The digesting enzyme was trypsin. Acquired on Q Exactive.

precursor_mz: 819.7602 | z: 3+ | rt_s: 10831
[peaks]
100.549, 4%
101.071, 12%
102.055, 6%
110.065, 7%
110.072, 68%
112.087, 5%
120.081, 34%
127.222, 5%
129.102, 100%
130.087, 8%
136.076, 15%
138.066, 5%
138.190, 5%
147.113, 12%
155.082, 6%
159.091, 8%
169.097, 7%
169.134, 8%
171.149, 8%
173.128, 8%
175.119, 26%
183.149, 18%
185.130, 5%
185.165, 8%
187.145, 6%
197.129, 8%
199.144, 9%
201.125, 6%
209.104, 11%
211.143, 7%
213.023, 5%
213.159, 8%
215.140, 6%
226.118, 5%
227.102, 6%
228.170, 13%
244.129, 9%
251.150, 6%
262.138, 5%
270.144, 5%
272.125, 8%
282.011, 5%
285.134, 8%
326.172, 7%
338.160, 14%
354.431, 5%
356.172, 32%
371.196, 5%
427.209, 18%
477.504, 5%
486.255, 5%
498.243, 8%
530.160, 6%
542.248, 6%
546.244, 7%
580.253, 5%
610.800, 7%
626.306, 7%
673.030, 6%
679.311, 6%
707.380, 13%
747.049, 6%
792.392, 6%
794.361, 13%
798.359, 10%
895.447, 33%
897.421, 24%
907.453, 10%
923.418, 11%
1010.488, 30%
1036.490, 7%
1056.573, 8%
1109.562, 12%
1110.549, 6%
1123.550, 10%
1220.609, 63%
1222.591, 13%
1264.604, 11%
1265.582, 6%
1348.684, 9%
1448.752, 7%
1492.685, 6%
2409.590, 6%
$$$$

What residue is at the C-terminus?
Arginine, i.e. R.

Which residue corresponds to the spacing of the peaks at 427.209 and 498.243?
The spacing comes out at 71.034. That corresponds to alanine (A), residue mass 71.037.

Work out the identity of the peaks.
175.119: y1
707.380: y7
895.447: y9
1123.550: y11
1220.609: y12
610.800: y12(2+)
1348.684: y13
356.172: b3
427.209: b4
498.243: b5
626.306: b6
798.359: b8
897.421: b9
1010.488: b10
1109.562: b11
338.160: b3-18
183.149: internal PL-28
185.165: internal VI-28
209.104: internal HA
211.143: internal PL
213.159: internal VI
228.170: internal VK
272.125: internal GDV
285.134: internal FH
326.172: internal PLD
101.071: imm Q
110.072: imm H
112.087: imm R-17
120.081: imm F

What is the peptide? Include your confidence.
AFHAAQGDVIVKPLDGMGGTGIFR
Chance of being right: 99%

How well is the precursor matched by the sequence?
The error is -1.9 ppm relative to the theoretical m/z of 819.7618.

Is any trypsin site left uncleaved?
Count: 0.

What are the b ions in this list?
b3, b4, b5, b6, b8, b9, b10 and b11.